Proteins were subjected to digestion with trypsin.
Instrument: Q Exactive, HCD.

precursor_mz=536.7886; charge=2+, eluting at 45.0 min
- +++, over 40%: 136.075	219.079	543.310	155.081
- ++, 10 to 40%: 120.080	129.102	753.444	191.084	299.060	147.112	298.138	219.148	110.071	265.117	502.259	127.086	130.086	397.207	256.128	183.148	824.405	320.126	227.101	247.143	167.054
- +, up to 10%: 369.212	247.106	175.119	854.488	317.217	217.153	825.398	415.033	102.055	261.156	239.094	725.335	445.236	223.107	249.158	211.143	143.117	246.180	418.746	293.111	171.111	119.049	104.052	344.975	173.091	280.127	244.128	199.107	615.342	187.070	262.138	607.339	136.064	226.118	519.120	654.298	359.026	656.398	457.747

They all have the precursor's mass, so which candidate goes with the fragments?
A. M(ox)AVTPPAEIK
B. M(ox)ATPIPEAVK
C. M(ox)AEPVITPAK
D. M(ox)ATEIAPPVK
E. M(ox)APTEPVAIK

Candidate B.

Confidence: very high, 99%
Fragment assignments:
102.055,imm(E)
104.052,imm(M)
129.102,y1-18
130.086,y1-17
147.112,y1
155.081,b2-64
191.084,a2
219.079,b2
246.180,y2
256.128,b3-64
280.127,internal-PEA-18
298.138,internal-PEA
317.217,y3
320.126,b3
397.207,internal-PEAV
418.746,y8-18^2+
543.310,y5
607.339,internal-PIPEAV
656.398,y6
753.444,y7
854.488,y8